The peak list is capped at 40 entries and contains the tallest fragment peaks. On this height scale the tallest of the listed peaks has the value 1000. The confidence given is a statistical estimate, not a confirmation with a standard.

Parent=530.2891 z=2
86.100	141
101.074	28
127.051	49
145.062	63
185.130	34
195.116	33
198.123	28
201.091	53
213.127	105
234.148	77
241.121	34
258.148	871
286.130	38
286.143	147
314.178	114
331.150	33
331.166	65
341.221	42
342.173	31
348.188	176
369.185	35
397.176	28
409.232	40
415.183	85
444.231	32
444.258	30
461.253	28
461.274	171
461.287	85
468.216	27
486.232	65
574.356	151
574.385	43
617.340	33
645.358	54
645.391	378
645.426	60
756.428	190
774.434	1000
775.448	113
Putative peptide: DGLEEKQLK
Probability: 75%
Measured neutral mass: 1058.564 Da
Marked peaks: 145.06 is a2; 258.15 is a3; 286.14 is b3; 397.18 is b4-H2O; 415.18 is b4; 444.26 is y7²⁺; 645.39 is y5; 756.43 is y6-H2O; 774.43 is y6

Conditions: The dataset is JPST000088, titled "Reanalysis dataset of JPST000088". Organism of origin: Homo sapiens. The proteins had been digested by trypsin. The data come from TripleTOF 5600.